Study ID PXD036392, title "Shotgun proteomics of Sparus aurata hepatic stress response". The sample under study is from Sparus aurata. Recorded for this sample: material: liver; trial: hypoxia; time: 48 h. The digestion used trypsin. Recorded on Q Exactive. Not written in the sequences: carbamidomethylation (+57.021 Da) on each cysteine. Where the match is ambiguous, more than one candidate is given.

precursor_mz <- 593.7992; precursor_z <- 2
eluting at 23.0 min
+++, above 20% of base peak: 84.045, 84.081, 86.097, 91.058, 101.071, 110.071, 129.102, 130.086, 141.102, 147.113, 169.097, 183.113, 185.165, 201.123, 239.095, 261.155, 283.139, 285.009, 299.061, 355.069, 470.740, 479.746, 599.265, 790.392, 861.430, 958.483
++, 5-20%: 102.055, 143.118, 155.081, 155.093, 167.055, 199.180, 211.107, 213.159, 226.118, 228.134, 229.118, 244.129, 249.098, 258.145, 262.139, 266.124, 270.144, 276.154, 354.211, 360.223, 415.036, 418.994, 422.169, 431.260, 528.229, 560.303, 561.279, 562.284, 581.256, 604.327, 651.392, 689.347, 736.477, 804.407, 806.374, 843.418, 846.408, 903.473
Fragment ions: 479.746 = y9(2+); 201.123 = a2; 790.392 = y7; 470.740 = y9-H2O(2+); 129.102 = y1-H2O; 84.081 = immonium K-NH3; 147.113 = y1; 861.430 = y8; 261.155 = y2; 599.265 = internal-PATEEA; 958.483 = y9; 84.045 = immonium E-H2O; 130.086 = y1-NH3; 689.347 = y6; 229.118 = b2; 560.303 = y5; 431.260 = y4; 102.055 = a1; 270.144 = internal-PAT; 360.223 = y3; 211.107 = b2-H2O; 244.129 = y2-NH3; 528.229 = internal-PATEE; 843.418 = y8-H2O
Sequences that fit:
1. EVPATEEAVNK (prob. 0.99)
Modifications: none | Elemental formula: C50H83N13O20 | Calculated mass: 1185.5877 Da | Intensity explained: 47% | Bond coverage: 9 of 10 | Protein's organism: Sparus aurata | Observed mass: 1185.584 Da